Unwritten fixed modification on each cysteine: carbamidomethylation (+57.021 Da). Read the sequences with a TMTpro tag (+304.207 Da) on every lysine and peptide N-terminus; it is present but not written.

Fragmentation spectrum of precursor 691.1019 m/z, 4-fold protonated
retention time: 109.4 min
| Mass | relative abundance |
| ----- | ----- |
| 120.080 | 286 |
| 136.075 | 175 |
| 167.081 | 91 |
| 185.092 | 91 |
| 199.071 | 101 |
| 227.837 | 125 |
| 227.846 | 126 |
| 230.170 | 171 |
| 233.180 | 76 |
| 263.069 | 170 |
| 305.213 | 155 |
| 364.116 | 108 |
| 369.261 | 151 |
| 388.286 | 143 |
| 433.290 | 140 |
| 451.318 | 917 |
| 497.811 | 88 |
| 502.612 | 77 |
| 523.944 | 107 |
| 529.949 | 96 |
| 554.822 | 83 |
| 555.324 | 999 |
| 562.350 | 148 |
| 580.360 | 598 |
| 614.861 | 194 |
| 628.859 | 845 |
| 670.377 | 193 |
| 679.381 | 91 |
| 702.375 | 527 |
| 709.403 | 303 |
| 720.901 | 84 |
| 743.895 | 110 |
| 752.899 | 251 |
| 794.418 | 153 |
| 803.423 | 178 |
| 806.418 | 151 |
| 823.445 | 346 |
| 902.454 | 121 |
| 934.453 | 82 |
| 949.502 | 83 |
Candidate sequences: {"KQEDFM[+15.9949]TTM[+15.9949]DANEEK": "99%"}
Molecular formula: C98[13C]21H192N22[15N]6O41S2
Calculated monoisotopic mass: 2760.3768 Da
Mass error: +0.6 ppm
Explained intensity: 75%
Backbone bonds with an ion: 13 of 14
Source protein: Spectrin beta chain, non-erythrocytic 1 (SPTBN1, Q01082)
Protein positions: 1210-1224
Protein's organism: Homo sapiens
Precursor neutral mass: 2760.378 Da
Peak assignments:
451.318  y1
580.360  y2
709.403  y3
823.445  y4
369.261  b1^2
433.290  b2^2
497.811  b3^2
555.324  b4^2
628.859  b5^2
702.375  b6^2
752.899  b7^2
803.423  b8^2
934.453  b10^2
562.350  y2-H2O
806.418  y4-NH3
743.895  b7-H2O^2
794.418  b8-H2O^2
263.069  int M[+15.9949]D
364.116  int TM[+15.9949]D
120.080  F immonium
305.213  tag ion

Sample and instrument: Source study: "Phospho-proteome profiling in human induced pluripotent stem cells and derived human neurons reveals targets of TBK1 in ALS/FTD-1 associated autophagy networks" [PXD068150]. This sample is of Homo sapiens origin. Recorded for this sample: method: TMTpro 18-plex, Orbitrap HCD MS2. Digested with trypsin. Fragmentation mode: HCD.